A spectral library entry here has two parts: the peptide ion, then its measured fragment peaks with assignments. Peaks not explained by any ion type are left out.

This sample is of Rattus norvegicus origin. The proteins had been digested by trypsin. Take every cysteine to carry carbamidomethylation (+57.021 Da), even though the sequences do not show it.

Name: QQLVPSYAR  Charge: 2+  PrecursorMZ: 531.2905
{101.071, 137} a1
{112.087, 60} imm. R-NH3
{136.076, 242} imm. Y
{157.097, 34} int. PS-CO
{157.108, 25} y1-H2O
{158.092, 66} y1-NH3
{167.081, 47} int. PS-H2O
{175.119, 384} y1
{185.092, 66} int. PS
{197.128, 29} int. VP
{229.129, 68} a2
{239.114, 364} b2-H2O
{240.098, 398} b2-NH3
{246.156, 41} y2
{251.103, 21} int. SY
{257.124, 97} b2
{297.157, 80} y5++
{330.145, 67} int. PSY-H2O
{348.155, 86} int. PSY
{352.198, 149} b3-H2O
{353.182, 193} b3-NH3
{370.208, 57} b3
{392.192, 42} y3-NH3
{409.219, 38} y3
{419.193, 55} int. PSYA
{451.267, 56} b4-H2O
{496.251, 86} y4
{522.285, 59} precursor-H2O++
{575.293, 40} y5-H2O
{576.277, 139} y5-NH3
{593.304, 999} y5
{692.372, 161} y6
{805.456, 264} y7
Assignment confidence: near certain

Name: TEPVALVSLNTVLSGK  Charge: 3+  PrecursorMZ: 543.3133
{102.055, 160} imm. E
{129.102, 726} y1-H2O
{130.086, 279} y1-NH3
{147.113, 524} y1
{186.124, 144} y2-H2O
{187.107, 82} y2-NH3
{203.103, 816} a2
{204.134, 353} y2
{213.087, 62} b2-H2O
{231.097, 415} b2
{258.145, 62} int. LSG
{268.165, 999} int. PVA
{284.196, 83} int. VAL
{291.166, 785} y3
{297.156, 157} int. SLN-H2O
{315.166, 249} int. SLN
{328.151, 67} b3
{381.249, 358} int. PVAL
{386.240, 60} y4-H2O
{404.250, 518} y4
{416.214, 65} int. SLNT
{480.245, 112} b5-H2O
{480.318, 94} int. PVALV
{498.254, 148} b5
{503.319, 200} y5
{567.352, 56} int. PVALVS
{593.330, 141} b6-H2O
{604.366, 185} y6
{611.340, 155} b6
{700.399, 89} y7-H2O
{701.383, 119} y7-NH3
{718.409, 333} y7
{901.501, 67} y9-NH3
{918.522, 155} y9
Assignment confidence: near certain

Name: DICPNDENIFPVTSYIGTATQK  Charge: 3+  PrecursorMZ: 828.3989
{101.071, 77} imm. Q
{102.055, 76} imm. E
{120.081, 999} imm. F
{129.102, 160} y1-H2O
{130.087, 66} y1-NH3
{133.043, 307} imm. C(cam)
{136.076, 515} imm. Y
{147.113, 106} y1
{169.134, 241} int. PV-CO
{197.129, 159} int. PV
{201.124, 325} a2
{212.103, 156} int. PN
{229.118, 110} b2
{230.113, 70} int. TQ
{258.145, 56} y2-NH3
{298.176, 67} int. PVT
{327.131, 102} int. PND
{359.119, 60} int. NDE
{376.219, 115} y3
{389.148, 68} b3
{456.172, 104} int. PNDE
{570.217, 127} int. PNDEN
{605.325, 243} y6
{683.298, 98} int. PNDENI
{718.410, 136} y7
{958.351, 66} b8
{968.506, 58} y9
{1069.551, 100} y10
{1071.432, 59} b9
{1265.676, 120} y12
Assignment confidence: near certain

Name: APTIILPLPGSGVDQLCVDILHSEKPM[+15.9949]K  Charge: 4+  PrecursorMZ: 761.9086
{101.071, 224} imm. Q
{110.072, 728} imm. H
{129.102, 738} y1-H2O
{133.043, 235} imm. C(cam)
{141.102, 296} a2
{147.113, 265} y1
{169.097, 277} b2
{224.103, 208} int. PGS-H2O
{242.113, 389} int. PGS
{252.134, 285} b3-H2O
{270.145, 422} b3
{294.147, 170} y2
{294.181, 383} int. PTI-H2O
{299.135, 406} int. PGSG
{312.192, 456} int. PTI
{324.228, 139} int. ILP
{327.202, 614} y3-CH4SO
{355.234, 268} a4
{357.177, 187} int. DQL
{365.218, 400} b4-H2O
{375.133, 342} int. CVD
{383.229, 588} b4
{391.201, 942} y3
{398.203, 254} int. PGSGV
{425.276, 530} int. PTII
{436.718, 155} y7++
{455.298, 159} y4-CH4SO
{468.318, 447} a5
{478.302, 381} b5-H2O
{482.236, 287} int. HSEK
{488.217, 162} int. LCVD
{496.313, 882} b5
{513.230, 473} int. PGSGVD
{519.296, 245} y4
{538.359, 334} int. PTIIL
{581.403, 315} a6
{591.386, 341} b6-H2O
{609.397, 999} b6
{671.372, 261} y6-CH4SO
{706.449, 331} b7
{735.370, 321} y6
{742.700, 179} y20+++
{808.431, 358} y7-CH4SO
{819.533, 351} b8
{872.429, 402} y7
{914.950, 162} y15++
{921.516, 177} y8-CH4SO
{985.512, 207} y8
{1149.631, 133} y10-CH4SO
{1213.620, 140} y10
Assignment confidence: near certain

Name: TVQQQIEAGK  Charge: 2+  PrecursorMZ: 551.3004
{101.071, 379} imm. Q
{102.055, 42} imm. E
{129.066, 75} int. AG
{129.102, 230} y1-H2O
{130.086, 75} y1-NH3
{147.113, 115} y1
{173.128, 999} a2
{186.124, 58} y2-H2O
{187.108, 12} y2-NH3
{201.123, 149} b2
{204.134, 169} y2
{214.155, 22} int. QI-CO
{225.124, 20} int. IE-H2O
{228.135, 24} int. VQ
{242.150, 20} int. QI
{243.134, 25} int. IE
{257.124, 118} int. QQ
{275.171, 187} y3
{353.182, 33} int. QIE-H2O
{371.192, 33} int. QIE
{385.183, 39} int. QQQ
{386.203, 80} y4-H2O
{404.214, 154} y4
{442.235, 115} y8-H2O++
{517.298, 83} y5
{627.346, 26} y6-H2O
{628.328, 51} y6-NH3
{645.356, 34} y6
{755.404, 22} y7-H2O
{756.391, 48} y7-NH3
{773.413, 37} y7
{883.461, 26} y8-H2O
{884.447, 82} y8-NH3
{901.474, 38} y8
Assignment confidence: near certain

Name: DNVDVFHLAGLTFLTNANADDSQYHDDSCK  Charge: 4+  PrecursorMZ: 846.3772
{101.071, 62} imm. Q
{110.072, 331} imm. H
{120.081, 999} imm. F
{129.066, 50} int. AG
{129.102, 157} y1-H2O
{130.086, 93} y1-NH3
{133.043, 52} imm. C(cam)
{136.076, 110} imm. Y
{143.118, 51} int. GL-CO
{147.113, 143} y1
{158.092, 137} int. NA-CO
{171.113, 36} int. GL
{186.087, 192} int. NA
{187.108, 36} int. VD-CO
{187.144, 33} int. LT-CO
{197.129, 42} int. LT-H2O
{202.082, 75} a2
{212.067, 70} b2-H2O
{213.051, 90} b2-NH3
{215.103, 40} int. VD
{215.139, 85} int. LT
{216.098, 200} int. TN
{221.128, 139} int. TF-CO
{223.155, 43} int. HL-CO
{230.077, 540} b2
{233.165, 98} int. FL-CO
{249.123, 113} int. TF
{251.150, 56} int. HL
{253.093, 40} int. HD
{257.139, 38} int. FH-CO
{261.159, 47} int. FL
{269.125, 31} int. TNA-H2O
{285.134, 68} int. FH
{287.135, 68} int. TNA
{302.099, 42} int. ADD
{307.143, 100} y2
{329.145, 92} b3
{344.196, 46} int. LTF-H2O
{362.207, 32} int. LTF
{368.120, 32} int. HDD
{384.202, 40} int. VFH
{394.175, 152} y3
{398.218, 42} int. FHL
{427.145, 41} b4-NH3
{444.172, 81} b4
{499.228, 47} int. DVFH
{509.203, 101} y4
{543.240, 38} b5
{570.224, 56} y9++
{624.229, 183} y5
{627.737, 46} y10++
{685.248, 44} y11++
{720.768, 55} y12++
{743.278, 35} y6-H2O
{761.288, 263} y6
{777.792, 66} y13++
{813.309, 61} y14++
{813.810, 75} y14++ 13C
{827.368, 117} b7
{920.853, 34} y16++
{924.351, 142} y7
{940.451, 97} b8
{1011.489, 108} b9
{1035.386, 39} y8-NH3
{1068.510, 126} b10
{1139.443, 78} y9
{1153.593, 30} a11
{1181.594, 70} b11
{1254.466, 74} y10
{1264.632, 146} b12-H2O
{1282.641, 44} b12
{1369.497, 100} y11
{1440.530, 65} y12
Assignment confidence: near certain